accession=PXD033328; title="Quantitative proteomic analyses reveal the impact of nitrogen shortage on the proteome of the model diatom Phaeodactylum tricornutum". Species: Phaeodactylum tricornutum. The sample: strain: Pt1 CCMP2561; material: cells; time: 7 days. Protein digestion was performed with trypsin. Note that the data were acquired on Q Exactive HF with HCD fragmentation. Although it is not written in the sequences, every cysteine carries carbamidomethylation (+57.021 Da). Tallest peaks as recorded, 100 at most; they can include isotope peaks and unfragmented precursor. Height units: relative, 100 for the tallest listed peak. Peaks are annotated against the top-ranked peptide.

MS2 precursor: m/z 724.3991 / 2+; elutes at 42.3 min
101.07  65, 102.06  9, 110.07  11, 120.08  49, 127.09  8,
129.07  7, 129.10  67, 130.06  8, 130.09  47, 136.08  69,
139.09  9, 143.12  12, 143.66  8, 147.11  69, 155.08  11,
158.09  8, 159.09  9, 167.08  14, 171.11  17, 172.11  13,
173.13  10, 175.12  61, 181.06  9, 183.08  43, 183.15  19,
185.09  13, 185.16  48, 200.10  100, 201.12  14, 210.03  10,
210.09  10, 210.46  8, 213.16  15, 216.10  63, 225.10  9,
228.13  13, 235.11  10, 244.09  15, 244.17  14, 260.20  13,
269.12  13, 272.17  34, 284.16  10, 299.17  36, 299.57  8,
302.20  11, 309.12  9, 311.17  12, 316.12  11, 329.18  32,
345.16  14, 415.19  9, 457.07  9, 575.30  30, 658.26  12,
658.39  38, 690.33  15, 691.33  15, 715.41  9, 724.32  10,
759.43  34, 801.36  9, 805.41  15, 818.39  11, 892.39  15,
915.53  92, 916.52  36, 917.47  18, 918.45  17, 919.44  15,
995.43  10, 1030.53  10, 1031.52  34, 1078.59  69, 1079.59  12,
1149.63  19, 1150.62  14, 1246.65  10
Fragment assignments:
ion	m/z
Q immonium	101.07
Y immonium	136.08
a_2	143.12
y_1-NH3	158.09
b_2	171.11
y_1	175.12
b_3	299.17
y_6	658.39
y_7	759.43
y_9	915.53
y_10	1078.59
y_10 M+1	1079.59
y_11	1149.63
y_11 M+1	1150.62
Assignment: VAQAYGVTPISSVR (99%)
Modified residues: none | Formula: C64H106N18O20 | Calculated monoisotopic mass: 1446.7831 Da | Precursor mass error: +0.4 ppm | Explained intensity: 31% | Backbone bonds with an ion: 7 of 13 | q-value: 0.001 | Neutral mass: 1446.784 Da | Order not shown by the fragments: V1-A2, G6-V7, P9-V13
Likely also present: AQSQIVQDAEDIK, charge 2, m/z 722.87; its peaks: y_1 147.11, b_2 200.10, y_2 260.20, b_4 415.19, y_5 575.30, y_6 690.33, y_7 818.39